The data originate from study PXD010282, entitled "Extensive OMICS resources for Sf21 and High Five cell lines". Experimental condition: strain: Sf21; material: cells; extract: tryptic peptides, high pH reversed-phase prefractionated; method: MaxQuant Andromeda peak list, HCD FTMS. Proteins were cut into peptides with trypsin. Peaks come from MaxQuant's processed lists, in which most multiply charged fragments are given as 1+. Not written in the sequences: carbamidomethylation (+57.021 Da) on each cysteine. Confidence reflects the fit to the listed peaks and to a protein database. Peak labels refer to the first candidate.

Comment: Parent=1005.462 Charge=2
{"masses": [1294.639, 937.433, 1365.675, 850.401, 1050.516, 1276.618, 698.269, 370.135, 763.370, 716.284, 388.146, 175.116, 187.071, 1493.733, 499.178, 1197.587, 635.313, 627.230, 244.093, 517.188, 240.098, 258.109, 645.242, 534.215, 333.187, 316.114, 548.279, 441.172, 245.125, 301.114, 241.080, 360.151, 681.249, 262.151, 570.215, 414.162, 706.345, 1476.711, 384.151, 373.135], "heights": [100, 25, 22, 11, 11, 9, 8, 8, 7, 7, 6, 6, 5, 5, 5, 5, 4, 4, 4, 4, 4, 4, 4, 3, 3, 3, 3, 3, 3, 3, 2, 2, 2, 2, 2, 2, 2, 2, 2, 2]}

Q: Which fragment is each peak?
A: y1 = 175.116, GE internal = 187.071, EQ-H2O internal = 240.098, GGE internal = 244.093, y2-NH3 = 245.125, EQ internal = 258.109, y2 = 262.151, GGGE internal = 301.114, GEE internal = 316.114, y3 = 333.187, a5 = 360.151, b5-H2O = 370.135, GGEE internal = 373.135, b5 = 388.146, b6-H2O = 499.178, b6 = 517.188, y5 = 548.279, y6 = 635.313, b7 = 645.242, b8-H2O = 698.269, y7 = 706.345, b8 = 716.284, y8 = 763.370, y9 = 850.401, y10 = 937.433, y11 = 1050.516, y12 = 1197.587, y13-H2O = 1276.618, y13 = 1294.639, y14 = 1365.675, y15-NH3 = 1476.711, y15 = 1493.733

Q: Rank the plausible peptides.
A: SGGGEEQAPFLSSGASSQASR
Chance of being right: 99%
Other contenders: none close